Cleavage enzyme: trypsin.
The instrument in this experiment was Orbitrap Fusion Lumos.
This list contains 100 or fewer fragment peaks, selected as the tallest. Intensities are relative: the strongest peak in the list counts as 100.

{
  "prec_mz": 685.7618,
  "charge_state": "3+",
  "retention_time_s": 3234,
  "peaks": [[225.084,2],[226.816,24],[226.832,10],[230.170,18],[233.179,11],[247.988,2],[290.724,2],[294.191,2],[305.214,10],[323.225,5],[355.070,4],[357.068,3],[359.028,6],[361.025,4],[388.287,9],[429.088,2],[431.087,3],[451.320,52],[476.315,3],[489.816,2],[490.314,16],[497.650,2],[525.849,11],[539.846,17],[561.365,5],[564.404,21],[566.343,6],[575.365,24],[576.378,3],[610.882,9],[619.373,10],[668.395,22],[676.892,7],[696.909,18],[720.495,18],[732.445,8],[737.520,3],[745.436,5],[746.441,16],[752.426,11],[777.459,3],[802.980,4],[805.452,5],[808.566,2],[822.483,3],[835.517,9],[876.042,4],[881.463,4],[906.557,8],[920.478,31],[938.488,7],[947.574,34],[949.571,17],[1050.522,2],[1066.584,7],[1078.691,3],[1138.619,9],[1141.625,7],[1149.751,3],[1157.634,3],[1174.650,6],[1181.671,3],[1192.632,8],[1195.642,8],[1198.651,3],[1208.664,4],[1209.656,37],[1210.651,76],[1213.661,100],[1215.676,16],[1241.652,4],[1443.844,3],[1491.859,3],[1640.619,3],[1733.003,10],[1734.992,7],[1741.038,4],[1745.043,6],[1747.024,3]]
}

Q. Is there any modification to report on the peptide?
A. Yes, the peptide has a TMTpro tag on the N-terminus, a TMTpro tag on K1 and a TMTpro tag on K12.

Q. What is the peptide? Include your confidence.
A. (+304.21)-K(+304.21)AGNVAADGVIK(+304.21)
Probability: 99%
Not ruled out: none

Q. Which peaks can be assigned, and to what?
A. 305.21 [cleaved tag] | 451.32 [y1] | 490.31 [b4++] | 539.85 [b5++] | 564.40 [y2] | 575.37 [b6++] | 610.88 [b7++] | 668.40 [b8++] | 696.91 [b9++] | 720.50 [y4] | 737.52 [b1] | 746.44 [b10++] | 802.98 [b11++] | 808.57 [b2] | 835.52 [y5] | 906.56 [y6] | 1078.69 [b5] | 1491.86 [b10]